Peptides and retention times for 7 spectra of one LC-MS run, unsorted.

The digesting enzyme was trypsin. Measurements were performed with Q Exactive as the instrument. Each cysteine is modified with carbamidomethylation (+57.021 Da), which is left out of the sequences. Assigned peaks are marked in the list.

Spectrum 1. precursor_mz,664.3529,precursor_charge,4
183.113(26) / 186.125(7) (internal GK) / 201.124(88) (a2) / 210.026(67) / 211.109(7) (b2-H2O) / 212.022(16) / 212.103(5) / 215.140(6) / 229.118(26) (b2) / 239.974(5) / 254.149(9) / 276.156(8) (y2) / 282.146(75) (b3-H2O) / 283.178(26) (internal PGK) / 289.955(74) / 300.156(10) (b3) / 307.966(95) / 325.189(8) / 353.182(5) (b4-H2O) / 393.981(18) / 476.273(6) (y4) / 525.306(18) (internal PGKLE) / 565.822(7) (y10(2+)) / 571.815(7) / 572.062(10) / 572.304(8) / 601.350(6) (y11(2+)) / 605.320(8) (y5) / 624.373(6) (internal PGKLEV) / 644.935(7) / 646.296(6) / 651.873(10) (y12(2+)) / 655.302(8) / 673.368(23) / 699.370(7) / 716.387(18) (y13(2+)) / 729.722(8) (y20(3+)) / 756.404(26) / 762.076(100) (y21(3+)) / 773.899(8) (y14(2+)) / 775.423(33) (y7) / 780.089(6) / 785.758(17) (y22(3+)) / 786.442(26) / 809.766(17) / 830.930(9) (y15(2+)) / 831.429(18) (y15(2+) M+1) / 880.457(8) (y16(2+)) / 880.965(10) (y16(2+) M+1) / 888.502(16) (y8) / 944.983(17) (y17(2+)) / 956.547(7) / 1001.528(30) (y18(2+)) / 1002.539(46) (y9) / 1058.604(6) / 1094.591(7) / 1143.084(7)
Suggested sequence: EVAAPGKLEVNDETAKNLGLESLEK
How sure: 0.99
Eluted at 107.7 min

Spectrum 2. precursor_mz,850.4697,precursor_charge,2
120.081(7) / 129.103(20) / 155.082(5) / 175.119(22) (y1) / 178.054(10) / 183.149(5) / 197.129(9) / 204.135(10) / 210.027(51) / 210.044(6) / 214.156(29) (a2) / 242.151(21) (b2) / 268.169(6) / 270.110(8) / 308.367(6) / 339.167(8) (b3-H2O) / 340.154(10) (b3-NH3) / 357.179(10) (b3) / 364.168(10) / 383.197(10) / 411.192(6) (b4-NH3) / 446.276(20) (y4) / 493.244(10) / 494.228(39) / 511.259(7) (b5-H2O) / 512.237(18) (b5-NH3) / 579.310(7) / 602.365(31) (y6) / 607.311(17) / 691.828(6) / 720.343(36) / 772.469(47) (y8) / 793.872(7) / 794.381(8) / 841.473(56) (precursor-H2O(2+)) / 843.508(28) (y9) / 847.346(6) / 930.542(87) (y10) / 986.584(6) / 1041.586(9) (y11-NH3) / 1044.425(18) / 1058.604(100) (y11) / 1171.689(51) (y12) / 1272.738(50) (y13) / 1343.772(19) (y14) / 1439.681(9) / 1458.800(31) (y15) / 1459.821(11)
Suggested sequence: QLDATLQSAGLGVASIR
How sure: 0.99
Eluted at 100.6 min

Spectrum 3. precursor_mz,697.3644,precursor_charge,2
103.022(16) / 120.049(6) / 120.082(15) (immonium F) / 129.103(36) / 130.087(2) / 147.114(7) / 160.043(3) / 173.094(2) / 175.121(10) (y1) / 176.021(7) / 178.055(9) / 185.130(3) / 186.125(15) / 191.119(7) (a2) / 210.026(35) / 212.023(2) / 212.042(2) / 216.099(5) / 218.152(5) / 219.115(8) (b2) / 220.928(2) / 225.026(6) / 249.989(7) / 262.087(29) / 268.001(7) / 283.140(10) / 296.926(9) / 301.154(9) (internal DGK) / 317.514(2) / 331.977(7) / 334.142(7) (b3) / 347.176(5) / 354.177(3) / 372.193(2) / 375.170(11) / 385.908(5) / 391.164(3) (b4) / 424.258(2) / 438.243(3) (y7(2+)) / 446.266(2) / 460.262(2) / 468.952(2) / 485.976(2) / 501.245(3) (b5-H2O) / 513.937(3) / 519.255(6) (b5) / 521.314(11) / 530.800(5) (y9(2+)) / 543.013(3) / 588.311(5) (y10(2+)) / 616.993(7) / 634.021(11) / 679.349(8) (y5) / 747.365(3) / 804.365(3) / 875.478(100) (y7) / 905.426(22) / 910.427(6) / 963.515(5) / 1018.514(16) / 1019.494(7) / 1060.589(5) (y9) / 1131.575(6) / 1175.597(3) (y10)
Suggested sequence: FADGKPVTQQFR
How sure: 0.99
Likely also present: GGM(ox)ILTNDEDLAK, charge 2, m/z 696.84; its peaks: 147.11 -> y1, 218.15 -> y2, 262.09 -> b3, 375.17 -> b4, 446.27 -> y4, 905.43 -> y8, 1018.51 -> y9
Eluted at 61.5 min

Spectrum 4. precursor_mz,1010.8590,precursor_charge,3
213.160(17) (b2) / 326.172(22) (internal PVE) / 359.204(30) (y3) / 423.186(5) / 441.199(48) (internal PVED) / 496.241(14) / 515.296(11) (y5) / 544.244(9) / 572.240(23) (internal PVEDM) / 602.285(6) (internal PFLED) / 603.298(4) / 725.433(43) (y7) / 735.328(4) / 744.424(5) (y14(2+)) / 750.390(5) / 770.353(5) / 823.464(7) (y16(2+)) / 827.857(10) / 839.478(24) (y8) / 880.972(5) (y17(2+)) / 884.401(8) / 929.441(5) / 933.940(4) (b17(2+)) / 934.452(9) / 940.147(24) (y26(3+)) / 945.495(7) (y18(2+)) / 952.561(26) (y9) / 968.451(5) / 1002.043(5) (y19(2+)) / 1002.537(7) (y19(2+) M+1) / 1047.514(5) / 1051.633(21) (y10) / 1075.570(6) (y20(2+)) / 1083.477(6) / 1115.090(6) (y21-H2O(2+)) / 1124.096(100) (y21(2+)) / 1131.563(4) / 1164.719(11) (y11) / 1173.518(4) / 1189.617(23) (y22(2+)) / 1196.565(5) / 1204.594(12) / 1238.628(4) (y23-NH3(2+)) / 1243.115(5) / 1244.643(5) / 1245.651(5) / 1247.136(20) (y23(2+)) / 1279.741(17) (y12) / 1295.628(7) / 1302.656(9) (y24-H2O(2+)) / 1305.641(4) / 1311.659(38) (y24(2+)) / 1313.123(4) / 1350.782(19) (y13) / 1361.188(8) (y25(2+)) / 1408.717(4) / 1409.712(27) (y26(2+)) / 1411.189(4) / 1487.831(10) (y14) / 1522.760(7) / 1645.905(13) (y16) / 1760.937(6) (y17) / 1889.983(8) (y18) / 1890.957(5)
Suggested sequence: IVPVEDMPFLEDGTHADIVLNPLGVPSR
How sure: 0.99
Eluted at 124.1 min

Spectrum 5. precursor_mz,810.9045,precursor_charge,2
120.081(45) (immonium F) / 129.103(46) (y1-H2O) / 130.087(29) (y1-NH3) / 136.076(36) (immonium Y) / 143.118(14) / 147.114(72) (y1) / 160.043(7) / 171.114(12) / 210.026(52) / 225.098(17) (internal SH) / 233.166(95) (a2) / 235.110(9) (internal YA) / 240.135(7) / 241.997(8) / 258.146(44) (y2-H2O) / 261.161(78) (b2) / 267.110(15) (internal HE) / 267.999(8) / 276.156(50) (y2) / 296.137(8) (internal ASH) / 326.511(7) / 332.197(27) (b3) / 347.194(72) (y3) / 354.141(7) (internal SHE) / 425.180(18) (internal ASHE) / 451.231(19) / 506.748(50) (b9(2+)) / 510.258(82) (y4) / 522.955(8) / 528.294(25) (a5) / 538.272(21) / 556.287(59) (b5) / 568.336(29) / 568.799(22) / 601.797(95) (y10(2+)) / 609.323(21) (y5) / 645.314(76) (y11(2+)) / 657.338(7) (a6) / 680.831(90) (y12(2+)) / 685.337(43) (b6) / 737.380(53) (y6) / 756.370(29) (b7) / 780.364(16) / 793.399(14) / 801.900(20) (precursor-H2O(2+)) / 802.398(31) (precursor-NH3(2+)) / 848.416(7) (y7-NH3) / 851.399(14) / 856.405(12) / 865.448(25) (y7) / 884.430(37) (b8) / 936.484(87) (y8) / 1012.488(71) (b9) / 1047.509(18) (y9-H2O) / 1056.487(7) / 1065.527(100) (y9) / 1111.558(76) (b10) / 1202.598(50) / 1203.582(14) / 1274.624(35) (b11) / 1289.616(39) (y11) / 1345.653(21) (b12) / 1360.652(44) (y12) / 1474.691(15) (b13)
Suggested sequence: FLASHEAQQVYAEK
How sure: 0.99
Eluted at 73.8 min

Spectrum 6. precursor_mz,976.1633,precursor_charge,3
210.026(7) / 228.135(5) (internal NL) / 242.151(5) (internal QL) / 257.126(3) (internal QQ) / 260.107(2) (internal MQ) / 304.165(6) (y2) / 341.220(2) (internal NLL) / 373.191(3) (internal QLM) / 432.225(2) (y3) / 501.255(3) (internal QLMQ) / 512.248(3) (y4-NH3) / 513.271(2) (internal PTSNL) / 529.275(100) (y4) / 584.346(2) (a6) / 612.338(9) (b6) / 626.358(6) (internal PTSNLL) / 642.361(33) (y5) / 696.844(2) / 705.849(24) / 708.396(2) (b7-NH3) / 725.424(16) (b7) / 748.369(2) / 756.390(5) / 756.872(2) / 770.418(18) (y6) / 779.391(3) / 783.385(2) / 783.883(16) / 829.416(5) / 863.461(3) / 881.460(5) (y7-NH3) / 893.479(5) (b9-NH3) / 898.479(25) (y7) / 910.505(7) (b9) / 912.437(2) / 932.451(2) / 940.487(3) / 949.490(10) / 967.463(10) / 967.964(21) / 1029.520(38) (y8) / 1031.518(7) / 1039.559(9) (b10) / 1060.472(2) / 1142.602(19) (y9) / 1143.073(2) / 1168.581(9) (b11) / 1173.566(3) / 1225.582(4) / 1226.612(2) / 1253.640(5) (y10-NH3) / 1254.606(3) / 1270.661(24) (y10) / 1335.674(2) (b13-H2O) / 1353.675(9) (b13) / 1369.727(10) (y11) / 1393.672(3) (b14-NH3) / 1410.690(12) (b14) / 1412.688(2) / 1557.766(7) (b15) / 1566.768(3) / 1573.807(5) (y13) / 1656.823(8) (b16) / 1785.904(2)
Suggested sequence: VPTSNLLGQEEGQGFVQLMQQLPQER
How sure: 0.98
Eluted at 120.3 min

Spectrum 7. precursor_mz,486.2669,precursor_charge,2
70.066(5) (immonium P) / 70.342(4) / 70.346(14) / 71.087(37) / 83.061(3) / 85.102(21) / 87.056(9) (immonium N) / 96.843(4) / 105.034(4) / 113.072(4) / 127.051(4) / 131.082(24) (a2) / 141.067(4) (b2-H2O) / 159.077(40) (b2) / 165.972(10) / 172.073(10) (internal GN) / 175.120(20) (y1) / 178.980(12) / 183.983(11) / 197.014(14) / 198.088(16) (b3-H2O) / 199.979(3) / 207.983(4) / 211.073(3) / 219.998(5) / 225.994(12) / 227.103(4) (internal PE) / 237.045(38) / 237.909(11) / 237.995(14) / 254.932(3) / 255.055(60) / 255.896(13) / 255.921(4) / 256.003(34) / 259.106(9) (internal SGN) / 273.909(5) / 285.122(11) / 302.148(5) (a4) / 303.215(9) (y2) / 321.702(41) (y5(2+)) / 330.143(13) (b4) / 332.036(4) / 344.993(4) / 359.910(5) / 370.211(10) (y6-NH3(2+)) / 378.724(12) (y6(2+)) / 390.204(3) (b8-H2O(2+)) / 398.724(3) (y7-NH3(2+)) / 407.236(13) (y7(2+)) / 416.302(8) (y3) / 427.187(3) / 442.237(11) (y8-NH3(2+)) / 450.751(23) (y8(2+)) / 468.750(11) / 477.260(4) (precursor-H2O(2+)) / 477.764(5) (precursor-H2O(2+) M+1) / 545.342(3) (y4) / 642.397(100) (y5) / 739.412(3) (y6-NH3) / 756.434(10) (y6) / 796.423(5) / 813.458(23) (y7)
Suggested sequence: ASGNPEIKR
How sure: 0.99
Eluted at 11.6 min